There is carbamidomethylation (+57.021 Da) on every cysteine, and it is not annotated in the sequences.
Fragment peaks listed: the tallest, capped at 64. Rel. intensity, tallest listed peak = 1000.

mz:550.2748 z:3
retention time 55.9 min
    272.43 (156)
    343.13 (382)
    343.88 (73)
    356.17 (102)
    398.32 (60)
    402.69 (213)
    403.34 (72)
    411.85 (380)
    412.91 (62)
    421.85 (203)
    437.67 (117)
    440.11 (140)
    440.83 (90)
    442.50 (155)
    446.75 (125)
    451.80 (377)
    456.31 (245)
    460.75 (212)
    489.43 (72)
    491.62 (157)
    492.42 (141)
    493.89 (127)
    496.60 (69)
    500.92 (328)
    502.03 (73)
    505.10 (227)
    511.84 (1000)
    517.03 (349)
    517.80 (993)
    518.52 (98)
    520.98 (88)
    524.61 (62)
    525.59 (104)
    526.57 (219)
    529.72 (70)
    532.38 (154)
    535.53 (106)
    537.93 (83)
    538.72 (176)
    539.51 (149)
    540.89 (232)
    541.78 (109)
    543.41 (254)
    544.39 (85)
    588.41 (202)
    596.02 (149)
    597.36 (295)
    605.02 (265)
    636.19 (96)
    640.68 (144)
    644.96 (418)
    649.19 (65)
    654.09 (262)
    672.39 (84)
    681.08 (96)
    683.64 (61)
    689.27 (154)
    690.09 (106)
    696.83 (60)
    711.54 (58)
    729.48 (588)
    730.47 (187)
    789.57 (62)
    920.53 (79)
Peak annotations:
272.43	y2 or y5²⁺
343.13	y3
411.85	b8-H3PO4²⁺
421.85	y8²⁺
442.50	b4
451.80	b8-H2O²⁺
456.31	y4
460.75	b8²⁺
489.43	b9²⁺
505.10	b10-H3PO4²⁺
517.80	precursor-H3PO4³⁺
520.98	y10²⁺
543.41	y5
544.39	y5 13C
597.36	b11²⁺
640.68	b13-H3PO4²⁺
644.96	b12-H2O²⁺
654.09	b12²⁺
672.39	y6
711.54	y7-H2O
729.48	y7
730.47	y7 13C
920.53	b8
Best hit: TRSPS[Phospho]PTLGESLAPR
Estimated confidence: 55%
Runners-up: TRS[Phospho]PSPTLGESLAPR 35%
Source protein: Pleckstrin homology-like domain family B member 1 (Phldb1, Q6PDH0); Protein positions: 518-532; Taxon: Mus musculus

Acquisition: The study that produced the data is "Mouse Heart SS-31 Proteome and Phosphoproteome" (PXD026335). The biological material was derived from Mus musculus. Experimental condition: material: heart; extract: phosphopeptide enrichment (Fe-IMAC); method: LTQ Orbitrap Velos, CID ion trap MS/MS. Digestion was done with trypsin. Fragmented by CID. Expect fragment mass errors of up to 0.5 m/z.